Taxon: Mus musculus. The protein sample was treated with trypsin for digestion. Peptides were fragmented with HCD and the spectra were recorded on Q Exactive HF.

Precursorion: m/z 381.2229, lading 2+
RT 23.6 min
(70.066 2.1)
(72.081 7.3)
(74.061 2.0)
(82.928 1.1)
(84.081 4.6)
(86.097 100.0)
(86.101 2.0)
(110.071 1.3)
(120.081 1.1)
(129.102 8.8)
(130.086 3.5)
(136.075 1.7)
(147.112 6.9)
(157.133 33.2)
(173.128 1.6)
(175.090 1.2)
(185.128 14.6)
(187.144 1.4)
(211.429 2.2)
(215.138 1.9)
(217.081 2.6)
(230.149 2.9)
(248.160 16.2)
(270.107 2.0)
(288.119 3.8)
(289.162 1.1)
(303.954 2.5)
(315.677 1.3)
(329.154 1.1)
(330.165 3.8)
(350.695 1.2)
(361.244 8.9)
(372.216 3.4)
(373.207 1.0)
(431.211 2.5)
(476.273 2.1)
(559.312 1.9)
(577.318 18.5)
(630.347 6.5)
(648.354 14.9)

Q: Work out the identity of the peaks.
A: y1 = 147.112, y2 = 248.160, y3 = 361.244, y4 = 476.273, y5 = 577.318, y5(2+) = 289.162, y6 = 648.354, b2 = 185.128, y1-H2O = 129.102, y1-NH3 = 130.086, y2-H2O = 230.149, y5-H2O = 559.312, y6-H2O = 630.347, y6-H2O(2+) = 315.677, a2 = 157.133, precursor-H2O(2+) = 372.216, int(LT-CO) = 187.144, int(LT) = 215.138, int(TD) = 217.081, int(ATD-H2O) = 270.107, int(ATD) = 288.119, int(TDL) = 330.165, int(TDLT) = 431.211, imm T = 74.061, imm K-NH3 = 84.081, imm L/I = 86.097

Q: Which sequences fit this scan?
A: LATDLTK - 99%

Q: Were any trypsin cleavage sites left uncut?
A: Missed sites: 0.

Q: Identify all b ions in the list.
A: b2.